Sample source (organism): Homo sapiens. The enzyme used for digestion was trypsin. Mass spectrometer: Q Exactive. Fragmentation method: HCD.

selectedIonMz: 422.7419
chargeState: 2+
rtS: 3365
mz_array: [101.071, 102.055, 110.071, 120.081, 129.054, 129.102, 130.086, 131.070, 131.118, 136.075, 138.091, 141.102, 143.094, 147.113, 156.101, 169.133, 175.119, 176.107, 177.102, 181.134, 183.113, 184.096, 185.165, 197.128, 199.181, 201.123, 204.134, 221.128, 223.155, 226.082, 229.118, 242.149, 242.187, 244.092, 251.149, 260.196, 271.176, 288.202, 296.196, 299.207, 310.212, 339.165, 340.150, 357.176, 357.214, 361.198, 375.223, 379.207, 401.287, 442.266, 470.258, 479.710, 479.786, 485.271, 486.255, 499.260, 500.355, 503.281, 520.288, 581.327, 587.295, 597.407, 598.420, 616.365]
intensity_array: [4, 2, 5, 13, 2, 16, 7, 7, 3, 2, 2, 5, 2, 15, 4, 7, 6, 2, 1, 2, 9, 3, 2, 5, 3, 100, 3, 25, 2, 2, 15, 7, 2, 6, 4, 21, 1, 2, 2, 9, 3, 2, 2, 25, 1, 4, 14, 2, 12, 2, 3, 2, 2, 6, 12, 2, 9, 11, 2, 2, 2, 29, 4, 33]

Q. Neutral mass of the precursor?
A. A neutral mass of 843.469 Da follows from (m/z − 1.00728) × 2.

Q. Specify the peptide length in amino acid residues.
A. 7 residues.

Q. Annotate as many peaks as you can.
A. [(147.11, "y1 +K"), (260.20, "y2 +L"), (375.22, "y3 +D"), (503.28, "y4 +Q"), (616.37, "y5 +L"), (229.12, "b2 +DL"), (470.26, "b4 +LQ"), (129.10, "y1-H2O"), (130.09, "y1-NH3"), (242.19, "y2-H2O"), (357.21, "y3-H2O"), (485.27, "y4-H2O"), (486.26, "y4-NH3"), (201.12, "a2"), (442.27, "a4"), (242.15, "internal-LQ"), (244.09, "internal-QD"), (357.18, "internal-LQD"), (101.07, "imm Q")]

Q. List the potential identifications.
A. DLLQDLK
Match confidence: confident

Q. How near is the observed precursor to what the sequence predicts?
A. With a calculated m/z of 422.7424, the error comes to -1.1 ppm.